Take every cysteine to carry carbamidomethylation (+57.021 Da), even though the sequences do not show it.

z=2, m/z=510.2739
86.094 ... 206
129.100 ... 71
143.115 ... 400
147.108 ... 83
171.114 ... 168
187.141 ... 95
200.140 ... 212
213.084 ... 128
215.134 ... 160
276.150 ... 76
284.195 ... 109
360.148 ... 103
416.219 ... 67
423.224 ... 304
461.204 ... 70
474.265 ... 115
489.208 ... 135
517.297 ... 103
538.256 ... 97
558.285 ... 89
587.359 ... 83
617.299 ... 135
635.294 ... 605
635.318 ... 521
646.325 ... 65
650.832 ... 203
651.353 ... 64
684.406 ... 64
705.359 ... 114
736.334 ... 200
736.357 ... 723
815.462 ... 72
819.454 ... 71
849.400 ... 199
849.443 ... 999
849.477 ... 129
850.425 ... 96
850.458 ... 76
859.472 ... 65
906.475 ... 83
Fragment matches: y2 = 276.150, y3 = 423.224, y4 = 538.256, y5 = 635.294, y6 = 736.357, y7 = 849.443, b2 = 171.114, b3 = 284.195, y5-H2O = 617.299, y7-H2O²⁺ = 416.219, a2 = 143.115, internal TPDF = 461.204, imm L/I = 86.094
Proposed peptide: AVITPDFEK (high)
Formula: C47H74N10O15
Protein's organism: Homo sapiens

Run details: Sample from Homo sapiens. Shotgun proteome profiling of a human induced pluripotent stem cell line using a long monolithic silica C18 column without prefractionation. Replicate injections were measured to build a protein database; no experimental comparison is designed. Tryptic peptides from 4 µg cell lysate, injected onto 2 m monolithic silica C18 capillary column (100 µm i.d.), 8 h gradient at 500 nL/min, TripleTOF 5600. The peptides come from proteins digested with trypsin. Spectra from TripleTOF 5600.